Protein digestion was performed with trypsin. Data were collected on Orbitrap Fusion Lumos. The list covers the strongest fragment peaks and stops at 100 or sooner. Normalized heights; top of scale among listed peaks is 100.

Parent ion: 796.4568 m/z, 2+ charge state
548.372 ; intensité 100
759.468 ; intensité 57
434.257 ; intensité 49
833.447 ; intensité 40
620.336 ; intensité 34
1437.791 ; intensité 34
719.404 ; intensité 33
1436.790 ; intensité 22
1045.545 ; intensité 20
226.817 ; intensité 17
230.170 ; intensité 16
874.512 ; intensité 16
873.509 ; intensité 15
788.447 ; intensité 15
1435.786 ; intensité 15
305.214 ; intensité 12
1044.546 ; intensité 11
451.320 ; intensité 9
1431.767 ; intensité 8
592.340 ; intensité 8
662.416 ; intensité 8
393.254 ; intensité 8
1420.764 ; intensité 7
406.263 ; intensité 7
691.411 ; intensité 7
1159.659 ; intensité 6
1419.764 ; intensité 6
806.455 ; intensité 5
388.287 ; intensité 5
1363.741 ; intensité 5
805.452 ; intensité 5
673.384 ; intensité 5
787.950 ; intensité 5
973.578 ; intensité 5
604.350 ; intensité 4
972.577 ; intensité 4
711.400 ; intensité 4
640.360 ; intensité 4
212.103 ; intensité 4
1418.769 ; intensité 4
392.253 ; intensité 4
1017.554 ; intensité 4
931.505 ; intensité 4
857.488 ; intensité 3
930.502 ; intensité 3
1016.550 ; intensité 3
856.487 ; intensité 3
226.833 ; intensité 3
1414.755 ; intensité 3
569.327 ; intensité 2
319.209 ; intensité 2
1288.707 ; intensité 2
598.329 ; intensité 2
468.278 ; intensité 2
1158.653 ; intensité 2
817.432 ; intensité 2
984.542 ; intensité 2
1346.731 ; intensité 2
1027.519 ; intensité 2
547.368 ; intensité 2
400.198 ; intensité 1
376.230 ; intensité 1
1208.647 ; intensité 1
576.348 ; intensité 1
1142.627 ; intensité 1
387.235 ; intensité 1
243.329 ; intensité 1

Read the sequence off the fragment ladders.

Precursor at m/z 796.4568 and 2+, hence neutral mass 1590.899 Da.

y series, C-terminal residue first, counted from water plus a proton (19.018):
y1 451.320: +432.302 = K(+304.21)
y2 548.372: +97.052 = P
y3 662.416: +114.044 = N
y4 759.468: +97.052 = P
y5 873.509: +114.041 = N
y6 972.577: +99.068 = V
y7 1158.653: +186.076 = W
Difference between MH+ and the last y ion: 433.25 = E with the terminal +304.21

b series read N-terminus first; origin at a proton (1.007):
b1 434.257: +433.250 = E with the terminal +304.21
b2 620.336: +186.079 = W
b3 719.404: +99.068 = V
b4 833.447: +114.043 = N
b5 930.502: +97.055 = P
b6 1044.546: +114.044 = N
Subtract the last b ion from the whole peptide (MH+, less water): 529.35 = tentatively K(+304.21) + P, order unknown

The sequence assigned to this spectrum is (+304.21)-EWVNPNPK(+304.21), and its computed mass is 1590.902 Da.

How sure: 99%
Matched peaks:
212.103	internal NP
305.214	cleaved tag
400.198	internal WVN
406.263	a1
434.257	b1
451.320	y1
548.372	y2
592.340	a2
620.336	b2
662.416	y3
691.411	a3
719.404	b3
759.468	y4
787.950	parent-NH3^2
805.452	a4
806.455	a4 iso1
833.447	b4
856.487	y5-NH3
857.488	y5-NH3 iso1
873.509	y5
874.512	y5 iso1
930.502	b5
931.505	b5 iso1
972.577	y6
973.578	y6 iso1
1016.550	a6
1017.554	a6 iso1
1027.519	b6-NH3
1044.546	b6
1158.653	y7